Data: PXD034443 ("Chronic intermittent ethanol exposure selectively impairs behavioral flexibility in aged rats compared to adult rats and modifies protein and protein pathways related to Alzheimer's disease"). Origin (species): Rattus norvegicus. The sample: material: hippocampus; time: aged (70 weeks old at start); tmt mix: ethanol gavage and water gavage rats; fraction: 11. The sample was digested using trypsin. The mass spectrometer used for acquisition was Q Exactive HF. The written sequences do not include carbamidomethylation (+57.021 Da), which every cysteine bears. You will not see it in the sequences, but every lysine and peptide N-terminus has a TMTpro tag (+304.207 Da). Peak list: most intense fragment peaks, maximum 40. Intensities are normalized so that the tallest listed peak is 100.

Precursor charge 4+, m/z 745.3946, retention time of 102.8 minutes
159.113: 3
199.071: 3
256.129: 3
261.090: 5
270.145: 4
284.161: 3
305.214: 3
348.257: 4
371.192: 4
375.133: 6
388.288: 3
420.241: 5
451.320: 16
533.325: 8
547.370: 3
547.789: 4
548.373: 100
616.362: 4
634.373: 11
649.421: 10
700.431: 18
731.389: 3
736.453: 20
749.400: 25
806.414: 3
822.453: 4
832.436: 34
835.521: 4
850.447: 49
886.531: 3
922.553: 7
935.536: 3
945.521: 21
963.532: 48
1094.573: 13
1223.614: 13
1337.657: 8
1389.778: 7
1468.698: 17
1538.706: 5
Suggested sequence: DLTDTLMENMSSLTSLSVSTPK
Certainty: near certain
Chemical formula: C114[13C]14H218N26[15N]4O45S2 | Backbone bonds with an ion: 16 of 21 | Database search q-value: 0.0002 | Source protein: SCY1-like protein 2 (Scyl2, A0A0G2JVC2) | Neutral mass: 2977.549 Da | Order not fixed by the main ion series: S11-L16
Interpreted peaks:
261.090: internal-ME
305.214: whole tag
375.133: internal-MEN
420.241: b1
451.320: y1
533.325: b2
548.373: y2
616.362: b3-H2O
634.373: b3
649.421: y3
731.389: b4-H2O
736.453: y4
749.400: b4
822.453: a5
832.436: b5-H2O
835.521: y5
850.447: b5
922.553: y6
935.536: a6
945.521: b6-H2O
963.532: b6
1094.573: b7
1223.614: b8
1337.657: b9
1468.698: b10
1538.706: b11-NH3